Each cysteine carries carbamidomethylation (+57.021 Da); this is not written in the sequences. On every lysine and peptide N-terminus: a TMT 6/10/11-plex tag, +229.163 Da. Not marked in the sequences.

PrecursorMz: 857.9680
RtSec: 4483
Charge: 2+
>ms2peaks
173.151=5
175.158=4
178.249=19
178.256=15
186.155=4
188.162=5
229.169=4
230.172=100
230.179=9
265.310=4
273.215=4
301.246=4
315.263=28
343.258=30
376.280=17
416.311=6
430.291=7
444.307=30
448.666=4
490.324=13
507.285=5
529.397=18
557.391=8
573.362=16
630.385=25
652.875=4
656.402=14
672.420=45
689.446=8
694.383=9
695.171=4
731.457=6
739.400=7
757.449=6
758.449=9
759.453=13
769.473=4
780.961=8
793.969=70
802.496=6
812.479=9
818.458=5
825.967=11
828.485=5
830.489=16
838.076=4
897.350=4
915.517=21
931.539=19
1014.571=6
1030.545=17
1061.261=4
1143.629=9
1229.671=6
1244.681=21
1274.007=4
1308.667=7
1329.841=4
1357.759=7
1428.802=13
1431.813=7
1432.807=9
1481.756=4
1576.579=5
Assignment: ITIDSATM[Oxidation]M[Oxidation]NK
How sure: near certain
Other candidates: none
Modifications: oxidation on M8 and oxidation on M9
Monoisotopic mass: 1713.9047 Da
Mass error: +9.8 ppm
Cleavages seen: 9 of 10
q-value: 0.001
Species: Desulfitobacterium hafniense
Annotated peaks:
376.280	y1
490.324	y2
343.258	b1
444.307	b2
557.391	b3
672.420	b4
759.453	b5
830.489	b6
931.539	b7
573.362	y3-CH4SO
812.479	b6-H2O
1014.571	b8-CH4SO
315.263	a1
416.311	a2
529.397	a3
731.457	a5
802.496	a6
825.967	precursor-CH4SO^2
230.172	whole tag

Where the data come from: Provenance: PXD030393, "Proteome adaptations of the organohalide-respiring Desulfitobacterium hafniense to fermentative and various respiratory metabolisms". This one is from Desulfitobacterium hafniense DCB-2. Sample conditions: strain: DCB-2; material: cells; extract: OFF-Gel peptide fraction; fraction: 06. Digestion: trypsin. Recorded with HCD fragmentation (instrument: Orbitrap Fusion Lumos).